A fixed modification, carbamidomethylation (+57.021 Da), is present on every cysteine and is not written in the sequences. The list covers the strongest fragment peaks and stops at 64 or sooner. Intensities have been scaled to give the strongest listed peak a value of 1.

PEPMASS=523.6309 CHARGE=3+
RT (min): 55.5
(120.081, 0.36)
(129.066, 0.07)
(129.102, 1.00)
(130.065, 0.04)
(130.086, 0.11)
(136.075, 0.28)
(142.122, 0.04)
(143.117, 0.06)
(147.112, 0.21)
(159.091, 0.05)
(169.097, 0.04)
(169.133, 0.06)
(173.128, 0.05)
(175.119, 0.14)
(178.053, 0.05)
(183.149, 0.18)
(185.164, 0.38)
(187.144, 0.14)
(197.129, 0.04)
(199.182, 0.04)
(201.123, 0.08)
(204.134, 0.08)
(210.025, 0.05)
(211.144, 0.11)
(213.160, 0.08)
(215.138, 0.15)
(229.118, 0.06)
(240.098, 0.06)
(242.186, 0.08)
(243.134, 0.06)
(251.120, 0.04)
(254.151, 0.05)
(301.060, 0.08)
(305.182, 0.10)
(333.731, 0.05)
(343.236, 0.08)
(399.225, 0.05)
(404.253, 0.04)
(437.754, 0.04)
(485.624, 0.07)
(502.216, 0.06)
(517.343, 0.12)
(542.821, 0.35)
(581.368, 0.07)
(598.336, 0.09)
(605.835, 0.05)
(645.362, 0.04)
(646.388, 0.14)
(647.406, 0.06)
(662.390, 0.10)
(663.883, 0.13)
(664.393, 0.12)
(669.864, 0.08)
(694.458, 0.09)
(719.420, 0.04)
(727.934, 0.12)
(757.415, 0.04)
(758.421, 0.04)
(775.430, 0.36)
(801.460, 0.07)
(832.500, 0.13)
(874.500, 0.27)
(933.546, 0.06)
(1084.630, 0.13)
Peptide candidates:
1) LVEQANLHFIVTGK | 99%
Mods: none
Formula: C72H117N19O20
Monoisotopic mass: 1567.8722 Da
Mass error: -0.9 ppm
Source protein: protein-glutamine gamma-glutamyltransferase (f13a1b, A0A8C4F060)
Precursor neutral mass: 1567.871 Da
Fragment assignments: 147.112: y1 | 204.134: y2 | 305.182: y3 | 404.253: y4 | 517.343: y5 | 664.393: y6 | 801.460: y7 | 213.160: b2 | 129.102: y1-H2O | 130.086: y1-NH3 | 646.388: y6-H2O | 605.835: y11-NH3++ | 669.864: y12-H2O++ | 185.164: a2 | 120.081: imm(F)

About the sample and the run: The sample was taken from Dicentrarchus labrax. Sample conditions: material: blood serum. Protease: trypsin. Mass spectrometer used: Orbitrap Exploris 480.